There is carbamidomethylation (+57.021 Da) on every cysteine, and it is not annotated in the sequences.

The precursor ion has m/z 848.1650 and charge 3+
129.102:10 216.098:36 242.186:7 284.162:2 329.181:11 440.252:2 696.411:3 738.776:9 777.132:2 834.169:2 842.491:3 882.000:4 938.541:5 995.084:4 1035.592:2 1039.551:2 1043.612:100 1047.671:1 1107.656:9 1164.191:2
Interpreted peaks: {"1039.55": "y10", "882.00": "y16^2", "938.54": "y17^2 +L", "995.08": "y18^2 +I", "1043.61": "y19^2 +P", "1107.66": "y20^2 +K", "738.78": "y20^3", "1164.19": "y21^2 +I", "216.10": "b2 +TN", "329.18": "b3 +I", "440.25": "b4-NH3", "842.49": "p-NH3^3", "242.19": "internal-IK"}
Peptide candidates:
  TNIKPILQVINIRPITTGNSPPR - fairly high
Modifications: none
Chemical formula: C113H196N34O32
Error: -0.9 ppm
Explained intensity: 90%
Species: Homo sapiens
Residues whose order the peaks leave open: T1-N2, Q8-R13, P14-R23

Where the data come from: The sample was obtained from Homo sapiens. These are HCD spectra.